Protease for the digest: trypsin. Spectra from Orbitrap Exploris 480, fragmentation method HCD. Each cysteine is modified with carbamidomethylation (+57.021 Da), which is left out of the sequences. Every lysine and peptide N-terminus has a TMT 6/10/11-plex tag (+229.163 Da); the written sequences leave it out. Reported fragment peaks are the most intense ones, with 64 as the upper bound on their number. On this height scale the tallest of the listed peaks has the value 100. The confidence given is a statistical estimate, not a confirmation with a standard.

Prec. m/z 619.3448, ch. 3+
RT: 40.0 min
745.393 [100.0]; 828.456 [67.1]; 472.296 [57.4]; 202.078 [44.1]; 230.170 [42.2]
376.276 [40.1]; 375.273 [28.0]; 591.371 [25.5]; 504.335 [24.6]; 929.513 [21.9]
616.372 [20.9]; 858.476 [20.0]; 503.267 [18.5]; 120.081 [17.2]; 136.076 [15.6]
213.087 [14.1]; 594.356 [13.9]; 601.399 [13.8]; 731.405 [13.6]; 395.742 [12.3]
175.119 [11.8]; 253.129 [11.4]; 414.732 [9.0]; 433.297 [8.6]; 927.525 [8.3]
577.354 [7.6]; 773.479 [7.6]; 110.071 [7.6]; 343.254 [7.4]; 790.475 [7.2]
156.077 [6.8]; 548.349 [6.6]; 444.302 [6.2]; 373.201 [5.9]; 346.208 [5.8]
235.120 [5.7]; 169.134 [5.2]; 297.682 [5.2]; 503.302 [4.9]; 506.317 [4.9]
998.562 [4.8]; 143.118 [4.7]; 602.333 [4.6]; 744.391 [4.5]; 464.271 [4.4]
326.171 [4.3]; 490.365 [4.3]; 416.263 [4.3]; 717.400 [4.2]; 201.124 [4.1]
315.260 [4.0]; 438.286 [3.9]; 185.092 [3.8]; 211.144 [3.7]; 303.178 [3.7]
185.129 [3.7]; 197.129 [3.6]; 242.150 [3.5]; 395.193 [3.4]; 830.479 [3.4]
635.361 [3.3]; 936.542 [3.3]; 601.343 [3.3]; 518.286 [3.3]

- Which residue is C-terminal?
  Arginine (R).

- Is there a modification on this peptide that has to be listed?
  Modifications to report: none.

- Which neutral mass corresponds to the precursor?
  M = (m/z − 1.00728) × 3 = 1855.013 Da.

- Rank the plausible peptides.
  1. SADIEIAVPDISLAGR	90%

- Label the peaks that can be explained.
  y1 175.12
y3 303.18
y4 416.26
y6 616.37
y7 731.41
y8 828.46
y8 2+ 414.73
y9 927.53
y9 2+ 464.27
y10 998.56
b3 503.27
b5 745.39
b6 858.48
b7 929.51
a5 717.40
a6 830.48
int. LAG 242.15
int. PDI 326.17
intact tag 230.17

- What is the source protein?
  Isocitrate dehydrogenase [NADP] (EU348_09720, A0A411DM65, Chryseobacterium indologenes), residues 33 to 48.